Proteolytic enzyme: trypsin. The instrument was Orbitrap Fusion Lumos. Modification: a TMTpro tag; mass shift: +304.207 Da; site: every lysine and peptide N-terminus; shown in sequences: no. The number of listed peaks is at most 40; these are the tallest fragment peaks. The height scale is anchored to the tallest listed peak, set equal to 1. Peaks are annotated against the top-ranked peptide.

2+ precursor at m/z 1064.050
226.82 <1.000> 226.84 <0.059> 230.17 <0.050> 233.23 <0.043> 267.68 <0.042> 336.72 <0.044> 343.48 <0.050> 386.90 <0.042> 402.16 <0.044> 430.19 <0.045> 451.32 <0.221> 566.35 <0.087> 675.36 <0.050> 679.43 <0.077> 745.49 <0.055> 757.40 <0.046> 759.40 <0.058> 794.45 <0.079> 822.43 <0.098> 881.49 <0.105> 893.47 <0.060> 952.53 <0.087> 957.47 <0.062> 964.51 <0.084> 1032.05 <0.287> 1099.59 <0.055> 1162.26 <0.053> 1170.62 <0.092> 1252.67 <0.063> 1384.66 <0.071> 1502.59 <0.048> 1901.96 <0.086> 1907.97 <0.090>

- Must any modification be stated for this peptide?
  Yes. Mods: oxidation on M2.

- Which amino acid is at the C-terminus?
  Residue: lysine (K).

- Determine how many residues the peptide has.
  14 amino acid residues.

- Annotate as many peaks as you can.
  451.32,y1
566.35,y2
675.36,b4-CH4SO
679.43,y3
794.45,y4
822.43,b5-CH4SO
881.49,y5
952.53,y6
957.47,b6
964.51,b7-CH4SO
1099.59,y7
1170.62,y8
1384.66,b11-CH4SO

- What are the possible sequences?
  SM(+15.99)EAFAAFASDLDK
How sure: 0.99

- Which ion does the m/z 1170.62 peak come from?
  The peak at m/z 1170.62 is y8: the last 8 residues (AFASDLDK), charge 1+.